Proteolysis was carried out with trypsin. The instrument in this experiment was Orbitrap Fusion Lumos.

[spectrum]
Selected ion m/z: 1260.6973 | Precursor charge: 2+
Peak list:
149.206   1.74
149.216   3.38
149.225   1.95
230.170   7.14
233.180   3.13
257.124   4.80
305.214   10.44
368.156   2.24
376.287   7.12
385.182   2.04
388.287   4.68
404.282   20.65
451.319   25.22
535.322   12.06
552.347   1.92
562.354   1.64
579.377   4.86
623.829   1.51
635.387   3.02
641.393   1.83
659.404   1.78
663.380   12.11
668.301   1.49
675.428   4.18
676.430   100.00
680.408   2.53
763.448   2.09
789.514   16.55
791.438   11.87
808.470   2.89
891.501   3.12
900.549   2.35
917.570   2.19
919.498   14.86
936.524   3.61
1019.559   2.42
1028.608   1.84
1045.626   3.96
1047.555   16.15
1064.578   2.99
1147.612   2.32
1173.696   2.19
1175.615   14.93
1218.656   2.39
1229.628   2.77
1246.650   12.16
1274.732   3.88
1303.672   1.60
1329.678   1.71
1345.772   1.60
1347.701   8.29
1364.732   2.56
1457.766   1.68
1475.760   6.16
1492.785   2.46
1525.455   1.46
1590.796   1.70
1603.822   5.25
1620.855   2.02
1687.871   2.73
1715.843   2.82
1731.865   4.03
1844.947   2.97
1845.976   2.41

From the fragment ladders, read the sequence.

In neutral form, the 2+ precursor at m/z 1260.6973 has a mass of 2519.380 Da.

Take water plus a proton (19.018) as the start and read the y series from the C-terminus:
y1 451.319: +432.301 = K(+304.21)
y2 579.377: +128.058 = Q
y3 676.430: +97.053 = P
y4 789.514: +113.084 = L/I
y5 917.570: +128.056 = Q
y6 1045.626: +128.056 = Q
y7 1173.696: +128.070 = Q
y8 1274.732: +101.036 = T
y9 1345.772: +71.040 = A
MH+ - last y ion: 1174.62 = a gap that this step does not resolve

From the N-terminus, the b series, with one proton (1.007) as its origin:
b1 404.282: +403.275 = V with the terminal +304.21
b2 535.322: +131.040 = M
b3 663.380: +128.058 = Q
b4 791.438: +128.058 = Q
b5 919.498: +128.060 = Q
b6 1047.555: +128.057 = Q
b7 1175.615: +128.060 = Q
b8 1246.650: +71.035 = A
b9 1347.701: +101.051 = T
b10 1475.760: +128.059 = Q
b11 1603.822: +128.062 = Q
b12 1731.865: +128.043 = Q
b13 1844.947: +113.082 = L/I
Difference between MH+ less water and the last b ion: 657.43 = a gap that this step does not resolve

(tmtpro)-VMQQQQQATQQQLPQK(tmtpro) matches; calculated mass 2519.378 Da. These steps cannot tell L from I.

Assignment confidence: 99%
Marked peaks: y1 (451.319), y2 (579.377), y3 (676.430), y4 (789.514), y5 (917.570), y6 (1045.626), y7 (1173.696), y8 (1274.732), y9 (1345.772), b1 (404.282), b2 (535.322), b3 (663.380), b4 (791.438), b5 (919.498), b6 (1047.555), b7 (1175.615), b8 (1246.650), b9 (1347.701), b10 (1475.760), b11 (1603.822), b12 (1731.865), b13 (1844.947), y2-NH3 (562.354), y3-NH3 (659.404), y5-NH3 (900.549), y6-NH3 (1028.608), b8-NH3 (1229.628), b9-H2O (1329.678), a1 (376.287), a3 (635.387), a4 (763.448), a5 (891.501), a6 (1019.559), a7 (1147.612), a8 (1218.656), int. QQ (257.124), int. QQQ (385.182), whole tag (305.214)